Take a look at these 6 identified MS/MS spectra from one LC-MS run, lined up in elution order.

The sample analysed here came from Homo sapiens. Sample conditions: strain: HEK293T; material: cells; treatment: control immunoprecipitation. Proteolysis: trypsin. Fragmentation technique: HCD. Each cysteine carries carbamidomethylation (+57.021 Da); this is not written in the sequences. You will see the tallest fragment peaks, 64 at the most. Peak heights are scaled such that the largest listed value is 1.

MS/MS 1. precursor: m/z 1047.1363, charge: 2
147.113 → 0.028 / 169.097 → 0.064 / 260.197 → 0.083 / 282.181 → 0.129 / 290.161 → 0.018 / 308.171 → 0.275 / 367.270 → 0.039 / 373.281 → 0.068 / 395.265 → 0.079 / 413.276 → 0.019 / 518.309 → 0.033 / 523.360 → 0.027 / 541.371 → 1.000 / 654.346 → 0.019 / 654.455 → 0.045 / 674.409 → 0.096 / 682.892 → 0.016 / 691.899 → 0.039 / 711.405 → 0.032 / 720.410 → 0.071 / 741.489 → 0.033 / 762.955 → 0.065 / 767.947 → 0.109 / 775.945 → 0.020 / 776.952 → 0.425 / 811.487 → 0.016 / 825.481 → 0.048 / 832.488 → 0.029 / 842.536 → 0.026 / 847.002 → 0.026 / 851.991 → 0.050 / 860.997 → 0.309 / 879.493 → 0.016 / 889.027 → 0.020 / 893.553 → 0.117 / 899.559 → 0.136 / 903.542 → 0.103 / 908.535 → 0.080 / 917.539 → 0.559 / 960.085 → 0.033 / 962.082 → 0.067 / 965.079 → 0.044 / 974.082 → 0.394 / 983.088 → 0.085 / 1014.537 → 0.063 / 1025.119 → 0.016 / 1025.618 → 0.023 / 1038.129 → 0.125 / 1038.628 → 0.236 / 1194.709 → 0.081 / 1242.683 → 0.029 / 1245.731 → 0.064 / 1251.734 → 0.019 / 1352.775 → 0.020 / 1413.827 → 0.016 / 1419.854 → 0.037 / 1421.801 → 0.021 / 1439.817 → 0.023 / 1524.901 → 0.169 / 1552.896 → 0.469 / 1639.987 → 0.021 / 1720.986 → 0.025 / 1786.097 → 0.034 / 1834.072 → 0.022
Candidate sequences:
1) VAHPIRPKPPSATSIPAILK 99%
Theoretical neutral mass: 2092.2521 Da; Mass error: +2.8 ppm; Backbone bonds with an ion: 13 of 19; Protein: Pre-mRNA-processing factor 19 (PRPF19, Q9UMS4)
Annotated peaks:
* 147.113 = y1
* 260.197 = y2
* 373.281 = y3
* 541.371 = y5
* 654.455 = y6
* 741.489 = y7
* 842.536 = y8
* 1194.709 = y12
* 1419.854 = y14
* 1786.097 = y17
* 893.553 = y17++
* 962.082 = y18++
* 308.171 = b3
* 518.309 = b5
* 674.409 = b6
* 899.559 = b8
* 1251.734 = b12
* 1352.775 = b13
* 1439.817 = b14
* 720.410 = b14++
* 1552.896 = b15
* 776.952 = b15++
* 825.481 = b16++
* 1720.986 = b17
* 860.997 = b17++
* 1834.072 = b18
* 917.539 = b18++
* 974.082 = b19++
* 290.161 = b3-H2O
* 1421.801 = b14-H2O
* 711.405 = b14-H2O++
* 767.947 = b15-H2O++
* 851.991 = b17-H2O++
* 908.535 = b18-H2O++
* 965.079 = b19-H2O++
* 1524.901 = a15
* 1038.129 = p-H2O++
* 1038.628 = p-NH3++
* 169.097 = int. PA
* 282.181 = int. IPA
* 395.265 = int. IPAI

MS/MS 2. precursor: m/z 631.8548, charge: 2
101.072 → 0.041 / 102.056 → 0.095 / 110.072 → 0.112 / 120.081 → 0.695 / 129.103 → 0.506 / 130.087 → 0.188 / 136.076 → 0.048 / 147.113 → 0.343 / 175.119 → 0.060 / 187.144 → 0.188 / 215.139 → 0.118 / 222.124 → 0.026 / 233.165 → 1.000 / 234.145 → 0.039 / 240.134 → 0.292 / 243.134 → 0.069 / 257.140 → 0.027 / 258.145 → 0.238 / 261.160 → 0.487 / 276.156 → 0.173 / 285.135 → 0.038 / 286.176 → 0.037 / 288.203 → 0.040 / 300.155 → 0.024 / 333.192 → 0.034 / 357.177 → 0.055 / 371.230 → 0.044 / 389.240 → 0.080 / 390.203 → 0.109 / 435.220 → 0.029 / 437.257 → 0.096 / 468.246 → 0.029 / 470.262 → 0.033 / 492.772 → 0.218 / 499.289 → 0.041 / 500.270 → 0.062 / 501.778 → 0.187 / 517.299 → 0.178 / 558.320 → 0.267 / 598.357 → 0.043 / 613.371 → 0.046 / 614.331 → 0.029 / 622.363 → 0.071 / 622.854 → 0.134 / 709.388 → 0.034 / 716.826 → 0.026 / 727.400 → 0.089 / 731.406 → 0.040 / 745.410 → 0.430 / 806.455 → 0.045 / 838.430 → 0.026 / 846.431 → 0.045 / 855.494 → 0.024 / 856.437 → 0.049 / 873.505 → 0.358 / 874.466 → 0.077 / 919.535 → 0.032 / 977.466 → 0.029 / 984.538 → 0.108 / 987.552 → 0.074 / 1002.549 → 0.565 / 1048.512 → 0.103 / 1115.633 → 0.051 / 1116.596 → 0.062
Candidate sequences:
1) FLEKLDQLEK 99%
Theoretical neutral mass: 1261.6918 Da; Mass error: +2.6 ppm; Backbone bonds with an ion: 8 of 9; Protein: Transcription initiation factor TFIID subunit 4B (TAF4B, Q92750)
Annotated peaks:
* 147.113 = y1
* 276.156 = y2
* 389.240 = y3
* 517.299 = y4
* 745.410 = y6
* 873.505 = y7
* 437.257 = y7++
* 1002.549 = y8
* 501.778 = y8++
* 1115.633 = y9
* 558.320 = y9++
* 261.160 = b2
* 390.203 = b3
* 874.466 = b7
* 987.552 = b8
* 1116.596 = b9
* 129.103 = y1-H2O
* 130.087 = y1-NH3
* 258.145 = y2-H2O
* 371.230 = y3-H2O
* 499.289 = y4-H2O
* 500.270 = y4-NH3
* 727.400 = y6-H2O
* 855.494 = y7-H2O
* 984.538 = y8-H2O
* 492.772 = y8-H2O++
* 613.371 = b5-H2O
* 233.165 = a2
* 622.854 = p-H2O++
* 215.139 = int. LE-CO
* 243.134 = int. LE
* 357.177 = int. LDQ
* 470.262 = int. LDQL
* 101.072 = Imm-Q
* 102.056 = Imm-E
* 120.081 = Imm-F

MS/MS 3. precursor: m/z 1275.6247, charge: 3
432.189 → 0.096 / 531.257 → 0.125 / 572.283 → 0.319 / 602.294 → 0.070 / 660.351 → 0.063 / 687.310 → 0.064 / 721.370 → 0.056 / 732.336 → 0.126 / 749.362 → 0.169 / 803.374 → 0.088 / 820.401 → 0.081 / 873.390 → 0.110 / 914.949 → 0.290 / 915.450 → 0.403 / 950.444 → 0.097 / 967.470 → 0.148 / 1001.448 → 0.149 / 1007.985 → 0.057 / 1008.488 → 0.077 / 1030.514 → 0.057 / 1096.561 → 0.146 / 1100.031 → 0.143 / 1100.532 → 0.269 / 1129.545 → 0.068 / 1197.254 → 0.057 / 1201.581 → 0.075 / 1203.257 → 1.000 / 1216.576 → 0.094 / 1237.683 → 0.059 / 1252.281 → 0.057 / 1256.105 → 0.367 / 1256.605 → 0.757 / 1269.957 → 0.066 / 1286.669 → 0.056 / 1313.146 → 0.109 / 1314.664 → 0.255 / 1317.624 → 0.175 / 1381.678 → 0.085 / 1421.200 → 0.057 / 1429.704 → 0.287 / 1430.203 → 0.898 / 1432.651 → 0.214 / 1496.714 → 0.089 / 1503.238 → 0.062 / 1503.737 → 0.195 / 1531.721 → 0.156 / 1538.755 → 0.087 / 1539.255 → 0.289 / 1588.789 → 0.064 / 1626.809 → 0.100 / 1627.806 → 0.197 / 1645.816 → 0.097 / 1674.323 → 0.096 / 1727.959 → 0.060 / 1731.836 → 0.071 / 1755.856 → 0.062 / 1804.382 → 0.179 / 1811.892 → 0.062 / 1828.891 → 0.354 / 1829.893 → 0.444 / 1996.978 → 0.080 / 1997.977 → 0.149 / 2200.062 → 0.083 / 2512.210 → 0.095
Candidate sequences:
1) AFPYGNVAFPHLPGSAPSWPSLVDTSKQWDYYAR 99%
Theoretical neutral mass: 3823.8423 Da; Mass error: +2.6 ppm; Backbone bonds with an ion: 18 of 33; Protein: Pre-mRNA 3'-end-processing factor FIP1 (FIP1L1, Q6UN15)
Annotated peaks:
* 572.283 = y4
* 687.310 = y5
* 873.390 = y6
* 1001.448 = y7
* 1129.545 = y8
* 1216.576 = y9
* 1317.624 = y10
* 1432.651 = y11
* 1531.721 = y12
* 1731.836 = y14
* 1828.891 = y15
* 914.949 = y15++
* 1007.985 = y16++
* 1100.031 = y18++
* 1256.105 = y22++
* 1429.704 = y25++
* 1503.238 = y26++
* 1538.755 = y27++
* 749.362 = b7
* 820.401 = b8
* 967.470 = b9
* 1201.581 = b11
* 1314.664 = b12
* 1626.809 = b16
* 1996.978 = b19
* 1421.200 = y25-NH3++
* 732.336 = b7-NH3
* 803.374 = b8-NH3
* 950.444 = b9-NH3
* 721.370 = a7
* 1286.669 = a12
* 1269.957 = p-NH3+++
* 432.189 = int. PYGN
* 531.257 = int. PYGNV
* 602.294 = int. PYGNVA
* 915.450 = y15++ isotope
* 1008.488 = y16++ isotope
* 1100.532 = y18++ isotope
* 1256.605 = y22++ isotope
* 1430.203 = y25++ isotope
* 1503.737 = y26++ isotope
* 1539.255 = y27++ isotope
* 1829.893 = y15 isotope
* 1997.977 = b19 isotope

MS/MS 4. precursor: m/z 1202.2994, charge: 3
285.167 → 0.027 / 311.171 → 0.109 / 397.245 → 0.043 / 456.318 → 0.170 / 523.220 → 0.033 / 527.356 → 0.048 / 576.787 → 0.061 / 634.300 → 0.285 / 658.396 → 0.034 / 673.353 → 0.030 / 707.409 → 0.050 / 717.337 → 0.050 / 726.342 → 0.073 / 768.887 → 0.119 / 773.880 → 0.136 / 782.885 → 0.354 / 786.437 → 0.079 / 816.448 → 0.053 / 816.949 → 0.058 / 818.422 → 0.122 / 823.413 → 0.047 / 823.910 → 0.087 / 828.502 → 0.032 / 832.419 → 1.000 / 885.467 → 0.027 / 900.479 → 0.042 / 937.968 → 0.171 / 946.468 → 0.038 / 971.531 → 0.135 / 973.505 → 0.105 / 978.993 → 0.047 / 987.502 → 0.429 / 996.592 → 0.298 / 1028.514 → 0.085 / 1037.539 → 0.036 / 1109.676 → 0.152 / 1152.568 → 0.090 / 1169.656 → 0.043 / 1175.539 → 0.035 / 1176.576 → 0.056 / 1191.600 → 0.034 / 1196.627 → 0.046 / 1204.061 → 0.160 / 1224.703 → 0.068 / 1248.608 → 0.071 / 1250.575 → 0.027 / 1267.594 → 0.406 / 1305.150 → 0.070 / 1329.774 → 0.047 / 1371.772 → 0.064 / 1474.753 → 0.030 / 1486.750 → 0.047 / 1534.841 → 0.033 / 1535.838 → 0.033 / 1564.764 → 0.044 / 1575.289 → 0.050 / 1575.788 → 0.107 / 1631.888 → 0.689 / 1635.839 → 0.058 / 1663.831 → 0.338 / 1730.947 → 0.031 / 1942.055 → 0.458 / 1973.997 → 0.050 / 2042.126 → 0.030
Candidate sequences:
1) RQGPPHINHDDPSLVPNVPYFDLPAGLMAPLVK 99%
Theoretical neutral mass: 3603.8660 Da; Mass error: +2.9 ppm; Backbone bonds with an ion: 21 of 32; Protein: Calcium homeostasis endoplasmic reticulum protein (CHERP, Q8IWX8)
Annotated peaks:
* 456.318 = y4
* 527.356 = y5
* 658.396 = y6
* 828.502 = y8
* 996.592 = y10
* 1109.676 = y11
* 1224.703 = y12
* 1371.772 = y13
* 1534.841 = y14
* 1631.888 = y15
* 816.448 = y15++
* 1730.947 = y16
* 1942.055 = y18
* 971.531 = y18++
* 1169.656 = y22++
* 285.167 = b2
* 673.353 = b6
* 786.437 = b7
* 900.479 = b8
* 1037.539 = b9
* 1152.568 = b10
* 576.787 = b10++
* 1267.594 = b11
* 634.300 = b11++
* 726.342 = b13++
* 1564.764 = b14
* 782.885 = b14++
* 1663.831 = b15
* 832.419 = b15++
* 937.968 = b17++
* 1973.997 = b18
* 987.502 = b18++
* 1248.608 = b22++
* 1305.150 = b23++
* 1575.289 = b29++
* 1250.575 = b11-NH3
* 717.337 = b13-H2O++
* 773.880 = b14-H2O++
* 823.413 = b15-H2O++
* 823.910 = b15-NH3++
* 978.993 = b18-NH3++
* 1635.839 = a15
* 1196.627 = p-NH3+++
* 311.171 = int. VPN
* 397.245 = int. PSLV
* 523.220 = int. PYFD
* 816.949 = y15++ isotope
* 1535.838 = y14 isotope
* 1575.788 = b29++ isotope

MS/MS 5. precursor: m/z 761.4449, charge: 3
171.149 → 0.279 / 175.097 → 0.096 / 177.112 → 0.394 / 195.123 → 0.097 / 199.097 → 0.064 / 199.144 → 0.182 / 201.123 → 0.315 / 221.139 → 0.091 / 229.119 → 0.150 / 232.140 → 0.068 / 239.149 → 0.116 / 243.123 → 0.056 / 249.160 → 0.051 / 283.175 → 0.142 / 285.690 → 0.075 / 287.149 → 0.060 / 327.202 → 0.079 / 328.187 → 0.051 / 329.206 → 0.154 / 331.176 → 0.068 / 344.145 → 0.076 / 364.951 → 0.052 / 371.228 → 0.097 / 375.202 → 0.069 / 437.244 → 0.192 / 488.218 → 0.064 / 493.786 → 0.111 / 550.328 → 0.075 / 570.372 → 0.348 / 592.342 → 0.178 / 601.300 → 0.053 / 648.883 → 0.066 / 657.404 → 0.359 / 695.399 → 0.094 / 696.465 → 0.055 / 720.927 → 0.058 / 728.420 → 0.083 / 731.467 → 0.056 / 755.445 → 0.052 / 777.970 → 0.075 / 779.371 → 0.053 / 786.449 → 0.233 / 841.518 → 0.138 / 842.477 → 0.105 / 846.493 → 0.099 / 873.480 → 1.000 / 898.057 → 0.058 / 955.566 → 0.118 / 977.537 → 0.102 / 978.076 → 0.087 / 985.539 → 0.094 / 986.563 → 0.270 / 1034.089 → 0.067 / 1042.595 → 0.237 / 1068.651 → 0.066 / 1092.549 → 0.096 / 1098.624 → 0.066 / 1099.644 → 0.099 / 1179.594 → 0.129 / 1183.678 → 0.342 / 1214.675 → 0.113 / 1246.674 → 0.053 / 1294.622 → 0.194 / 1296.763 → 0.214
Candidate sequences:
1) VVECIKIILDLISESPIKGR 99%
Theoretical neutral mass: 2281.3079 Da; Mass error: +2.2 ppm; Backbone bonds with an ion: 15 of 19; Protein: Heterogeneous nuclear ribonucleoprotein K (HNRNPK, P61978)
Annotated peaks:
* 232.140 = y2
* 570.372 = y5
* 285.690 = y5++
* 657.404 = y6
* 329.206 = y6++
* 786.449 = y7
* 873.480 = y8
* 437.244 = y8++
* 986.563 = y9
* 493.786 = y9++
* 1099.644 = y10
* 550.328 = y10++
* 1214.675 = y11
* 720.927 = y13++
* 841.518 = y15++
* 898.057 = y16++
* 978.076 = y17++
* 1042.595 = y18++
* 695.399 = y18+++
* 728.420 = y19+++
* 199.144 = b2
* 328.187 = b3
* 488.218 = b4
* 601.300 = b5
* 842.477 = b7
* 955.566 = b8
* 1068.651 = b9
* 1183.678 = b10
* 592.342 = b10++
* 1296.763 = b11
* 648.883 = b11++
* 1034.089 = y18-NH3++
* 171.149 = a2
* 755.445 = p-H2O+++
* 201.123 = int. IS
* 229.119 = int. VE

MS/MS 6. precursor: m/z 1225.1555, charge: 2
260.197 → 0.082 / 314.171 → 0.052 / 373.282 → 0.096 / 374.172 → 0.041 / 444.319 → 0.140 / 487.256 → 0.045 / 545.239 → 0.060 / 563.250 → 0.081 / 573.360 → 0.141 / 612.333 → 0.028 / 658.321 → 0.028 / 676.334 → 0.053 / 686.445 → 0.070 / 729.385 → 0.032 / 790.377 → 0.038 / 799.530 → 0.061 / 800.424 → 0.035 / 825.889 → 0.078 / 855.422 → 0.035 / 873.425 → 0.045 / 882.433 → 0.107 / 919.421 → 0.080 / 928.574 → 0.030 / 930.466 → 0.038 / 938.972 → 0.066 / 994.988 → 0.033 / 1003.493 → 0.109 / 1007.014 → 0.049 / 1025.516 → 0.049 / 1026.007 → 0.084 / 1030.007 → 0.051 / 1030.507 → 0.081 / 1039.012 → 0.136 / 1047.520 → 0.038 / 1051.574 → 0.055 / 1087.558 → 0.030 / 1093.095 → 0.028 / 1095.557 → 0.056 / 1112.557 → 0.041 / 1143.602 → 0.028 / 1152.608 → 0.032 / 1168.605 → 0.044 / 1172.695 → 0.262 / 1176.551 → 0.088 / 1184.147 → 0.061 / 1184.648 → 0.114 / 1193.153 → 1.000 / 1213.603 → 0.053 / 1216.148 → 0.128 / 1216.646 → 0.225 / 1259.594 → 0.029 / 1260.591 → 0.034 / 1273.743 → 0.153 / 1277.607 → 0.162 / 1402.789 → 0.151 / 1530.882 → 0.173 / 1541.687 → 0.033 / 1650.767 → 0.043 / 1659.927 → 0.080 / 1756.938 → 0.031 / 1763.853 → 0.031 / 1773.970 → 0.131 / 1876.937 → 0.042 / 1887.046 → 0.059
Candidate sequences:
1) LSM[+15.9949]SQLNEKETPFELIEALLK 99%
Theoretical neutral mass: 2448.2822 Da; Mass error: +5.8 ppm; Backbone bonds with an ion: 16 of 20; Protein: ATP-dependent RNA helicase A (DHX9, Q08211)
Annotated peaks:
* 260.197 = y2
* 373.282 = y3
* 444.319 = y4
* 573.360 = y5
* 686.445 = y6
* 799.530 = y7
* 928.574 = y8
* 1172.695 = y10
* 1273.743 = y11
* 1402.789 = y12
* 1530.882 = y13
* 1659.927 = y14
* 1773.970 = y15
* 1887.046 = y16
* 1051.574 = y18++
* 1168.605 = y20++
* 563.250 = b5
* 676.334 = b6
* 790.377 = b7
* 919.421 = b8
* 1047.520 = b9
* 1176.551 = b10
* 1277.607 = b11
* 1650.767 = b14
* 825.889 = b14++
* 1763.853 = b15
* 882.433 = b15++
* 1876.937 = b16
* 938.972 = b16++
* 1003.493 = b17++
* 1039.012 = b18++
* 1095.557 = b19++
* 1756.938 = y15-NH3
* 545.239 = b5-H2O
* 612.333 = b6-CH4SO
* 658.321 = b6-H2O
* 855.422 = b8-CH4SO
* 1112.557 = b10-CH4SO
* 1213.603 = b11-CH4SO
* 1259.594 = b11-H2O
* 873.425 = b15-H2O++
* 930.466 = b16-NH3++
* 994.988 = b17-NH3++
* 1030.007 = b18-H2O++
* 1193.153 = p-CH4SO++
* 1216.148 = p-H2O++
* 1216.646 = p-NH3++
* 314.171 = int. IEA
* 374.172 = int. PFE
* 487.256 = int. PFEL
* 729.385 = int. PFELIE
* 1030.507 = b18-H2O++ isotope
* 1260.591 = b11-H2O isotope